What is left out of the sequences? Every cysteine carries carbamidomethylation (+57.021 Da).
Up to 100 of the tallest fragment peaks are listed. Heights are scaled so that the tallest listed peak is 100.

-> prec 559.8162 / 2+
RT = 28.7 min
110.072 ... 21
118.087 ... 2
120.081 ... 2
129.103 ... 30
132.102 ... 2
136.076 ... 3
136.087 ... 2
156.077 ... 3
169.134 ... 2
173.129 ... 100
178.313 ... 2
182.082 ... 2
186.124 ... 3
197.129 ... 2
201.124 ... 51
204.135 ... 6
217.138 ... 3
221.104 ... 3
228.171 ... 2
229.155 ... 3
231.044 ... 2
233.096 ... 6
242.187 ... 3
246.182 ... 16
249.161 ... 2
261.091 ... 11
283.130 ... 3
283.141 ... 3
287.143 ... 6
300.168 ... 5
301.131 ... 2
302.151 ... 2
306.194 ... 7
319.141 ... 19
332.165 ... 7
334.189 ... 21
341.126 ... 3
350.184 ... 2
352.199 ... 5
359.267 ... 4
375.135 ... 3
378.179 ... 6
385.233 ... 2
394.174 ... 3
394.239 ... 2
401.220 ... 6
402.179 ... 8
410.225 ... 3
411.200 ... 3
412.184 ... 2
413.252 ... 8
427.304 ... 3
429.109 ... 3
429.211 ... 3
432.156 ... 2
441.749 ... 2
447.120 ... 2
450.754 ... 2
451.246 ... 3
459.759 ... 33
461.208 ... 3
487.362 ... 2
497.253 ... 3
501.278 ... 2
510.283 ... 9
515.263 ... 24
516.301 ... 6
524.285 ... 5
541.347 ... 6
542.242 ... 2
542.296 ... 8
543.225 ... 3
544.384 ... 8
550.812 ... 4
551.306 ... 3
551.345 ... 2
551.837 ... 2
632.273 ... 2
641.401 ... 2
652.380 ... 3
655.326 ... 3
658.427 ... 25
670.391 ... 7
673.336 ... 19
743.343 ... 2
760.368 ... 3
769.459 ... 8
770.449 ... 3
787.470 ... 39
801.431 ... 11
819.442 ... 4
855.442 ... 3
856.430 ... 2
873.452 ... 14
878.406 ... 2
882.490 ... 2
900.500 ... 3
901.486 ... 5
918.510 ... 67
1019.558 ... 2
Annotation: 118.087 y1, 246.182 y2, 359.267 y3, 487.362 y4, 544.384 y5, 658.427 y6, 787.470 y7, 394.239 y7^2, 918.510 y8, 459.759 y8^2, 516.301 y9^2, 201.124 b2, 332.165 b3, 461.208 b4, 632.273 b6, 760.368 b7, 873.452 b8, 501.278 b9^2, 228.171 y2-H2O, 229.155 y2-NH3, 641.401 y6-NH3, 769.459 y7-H2O, 770.449 y7-NH3, 385.233 y7-H2O^2, 900.500 y8-H2O, 901.486 y8-NH3, 450.754 y8-H2O^2, 451.246 y8-NH3^2, 743.343 b7-NH3, 855.442 b8-H2O, 856.430 b8-NH3, 173.129 a2, 550.812 precursor-H2O^2, 551.306 precursor-NH3^2, 186.124 internal GK, 233.096 internal ME-CO, 242.187 internal KI, 261.091 internal ME, 300.168 internal NGK, 375.135 internal MEN, 413.252 internal NGKI, 427.304 internal GKIK, 429.211 internal ENGK, 432.156 internal MENG
Proposed peptide: SLMENGKIKV
Match probability: 99%
Next best: none
Matched intensity: 61%
Backbone bonds with an ion: 9 of 9
From protein: Apolipoprotein D (APOD, P05090)
Protein's organism: Homo sapiens
Precursor neutral mass: 1117.618 Da
Residues whose order the peaks leave open: none

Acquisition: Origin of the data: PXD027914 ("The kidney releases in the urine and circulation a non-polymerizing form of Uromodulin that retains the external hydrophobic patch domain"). Taxonomy: Homo sapiens. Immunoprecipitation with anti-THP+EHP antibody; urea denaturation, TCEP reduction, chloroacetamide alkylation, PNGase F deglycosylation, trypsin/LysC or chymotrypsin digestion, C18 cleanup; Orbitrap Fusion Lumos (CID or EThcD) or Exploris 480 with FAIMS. Sample details: method: Orbitrap Fusion Lumos, chymotrypsin digest, EThcD. The sample was digested using chymotrypsin. The fragmentation method was HCD.